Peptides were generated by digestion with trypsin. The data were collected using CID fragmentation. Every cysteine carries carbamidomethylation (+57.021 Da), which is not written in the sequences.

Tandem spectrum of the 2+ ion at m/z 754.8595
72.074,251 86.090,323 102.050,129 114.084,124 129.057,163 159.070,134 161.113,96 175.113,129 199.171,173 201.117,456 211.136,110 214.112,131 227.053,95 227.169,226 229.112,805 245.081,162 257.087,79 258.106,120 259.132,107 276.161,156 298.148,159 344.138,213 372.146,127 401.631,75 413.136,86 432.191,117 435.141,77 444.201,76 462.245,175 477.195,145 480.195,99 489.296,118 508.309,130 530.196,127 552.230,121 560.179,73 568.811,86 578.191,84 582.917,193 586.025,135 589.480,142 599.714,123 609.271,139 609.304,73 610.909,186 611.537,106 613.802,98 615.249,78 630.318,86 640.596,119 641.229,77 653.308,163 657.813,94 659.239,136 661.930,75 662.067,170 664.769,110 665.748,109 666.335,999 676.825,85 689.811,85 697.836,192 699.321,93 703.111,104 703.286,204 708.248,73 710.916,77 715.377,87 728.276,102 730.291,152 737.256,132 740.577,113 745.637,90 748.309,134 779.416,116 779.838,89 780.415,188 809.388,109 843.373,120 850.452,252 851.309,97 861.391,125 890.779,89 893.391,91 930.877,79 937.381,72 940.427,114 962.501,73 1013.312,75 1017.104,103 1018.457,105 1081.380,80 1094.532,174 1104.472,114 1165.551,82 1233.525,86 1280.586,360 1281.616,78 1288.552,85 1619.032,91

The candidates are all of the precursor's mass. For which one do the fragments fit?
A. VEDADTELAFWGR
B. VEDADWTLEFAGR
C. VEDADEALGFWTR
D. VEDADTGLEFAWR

Answer C: VEDADEALGFWTR.

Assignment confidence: 99%
Matched peaks:
462.245: y(3)
609.304: y(4)
641.229: b(6)-H2O
659.239: b(6)
666.335: y(5)
730.291: b(7)
779.416: y(6)
843.373: b(8)
850.452: y(7)
1094.532: y(9)
1165.551: y(10)
1233.525: b(11)
1280.586: y(11)